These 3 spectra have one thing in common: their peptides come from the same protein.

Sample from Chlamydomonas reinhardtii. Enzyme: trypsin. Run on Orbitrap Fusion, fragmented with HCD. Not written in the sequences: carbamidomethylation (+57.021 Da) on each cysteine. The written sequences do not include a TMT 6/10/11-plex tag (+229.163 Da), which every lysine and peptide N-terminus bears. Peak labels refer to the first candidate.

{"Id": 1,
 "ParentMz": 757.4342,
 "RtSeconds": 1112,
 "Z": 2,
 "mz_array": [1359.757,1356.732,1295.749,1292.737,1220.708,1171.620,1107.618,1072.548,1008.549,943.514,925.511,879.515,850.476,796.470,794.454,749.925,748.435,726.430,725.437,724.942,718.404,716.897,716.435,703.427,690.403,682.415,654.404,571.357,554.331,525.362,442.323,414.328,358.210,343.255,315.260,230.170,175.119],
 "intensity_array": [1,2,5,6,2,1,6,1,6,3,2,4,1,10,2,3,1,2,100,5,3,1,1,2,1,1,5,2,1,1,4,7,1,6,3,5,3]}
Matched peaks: 175.12 -> y1; 571.36 -> y5; 796.47 -> y7; 925.51 -> y8; 1072.55 -> y9; 1171.62 -> y10; 343.26 -> b1; 442.32 -> b2; 718.40 -> b4; 943.51 -> b6; 358.21 -> y3-NH3; 554.33 -> y5-NH3; 1008.55 -> y9-CH4SO; 1107.62 -> y10-CH4SO; 525.36 -> b3-CH4SO; 654.40 -> b4-CH4SO; 879.52 -> b6-CH4SO; 315.26 -> a1; 414.33 -> a2; 690.40 -> a4; 725.44 -> precursor-CH4SO++; 748.44 -> precursor-H2O++; 230.17 -> cleaved tag
Candidates, best first:
1. LVM(ox)EPQPVTVR, 99%

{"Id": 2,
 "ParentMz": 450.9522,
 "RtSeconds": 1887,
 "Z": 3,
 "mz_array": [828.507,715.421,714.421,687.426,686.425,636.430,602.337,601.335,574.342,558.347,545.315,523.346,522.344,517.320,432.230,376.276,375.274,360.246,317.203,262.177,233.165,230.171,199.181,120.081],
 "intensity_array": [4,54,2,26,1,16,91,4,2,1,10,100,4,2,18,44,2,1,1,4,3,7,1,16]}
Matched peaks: 376.28 -> y1; 523.35 -> y2; 262.18 -> y2++; 636.43 -> y3; 317.20 -> b1; 432.23 -> b2; 545.32 -> b3; 602.34 -> b4; 715.42 -> b5; 828.51 -> b6; 517.32 -> a3; 574.34 -> a4; 687.43 -> a5; 120.08 -> imm F; 230.17 -> cleaved tag
Candidates, best first:
1. SDLGLIFK, 99%

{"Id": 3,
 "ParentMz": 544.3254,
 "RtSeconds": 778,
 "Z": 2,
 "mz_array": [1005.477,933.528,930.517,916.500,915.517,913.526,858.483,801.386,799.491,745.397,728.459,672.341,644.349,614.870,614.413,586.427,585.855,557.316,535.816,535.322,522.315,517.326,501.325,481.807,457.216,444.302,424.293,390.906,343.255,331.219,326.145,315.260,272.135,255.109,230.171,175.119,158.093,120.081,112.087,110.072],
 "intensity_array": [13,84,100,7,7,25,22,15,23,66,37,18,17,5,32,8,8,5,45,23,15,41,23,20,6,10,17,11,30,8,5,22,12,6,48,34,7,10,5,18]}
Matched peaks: 175.12 -> y1; 644.35 -> y6; 745.40 -> y7; 343.26 -> b1; 444.30 -> b2; 501.33 -> b3; 614.41 -> b4; 728.46 -> b5; 799.49 -> b6; 913.53 -> b7; 158.09 -> y1-NH3; 272.14 -> y2-NH3; 457.22 -> y4-NH3; 315.26 -> a1; 535.32 -> precursor-H2O++; 535.82 -> precursor-NH3++; 112.09 -> imm R-NH3; 230.17 -> cleaved tag
Candidates, best first:
1. ITGLNANR, 99%

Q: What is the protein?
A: Pherophorin domain-containing protein (CHLRE_17g705500v5, A0A2K3CP83).

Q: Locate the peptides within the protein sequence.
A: ITGLNANR (149-156), SDLGLIFK (477-484), LVMEPQPVTVR (584-594).

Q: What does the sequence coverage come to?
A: Together they cover 27 out of 889 residues (3%).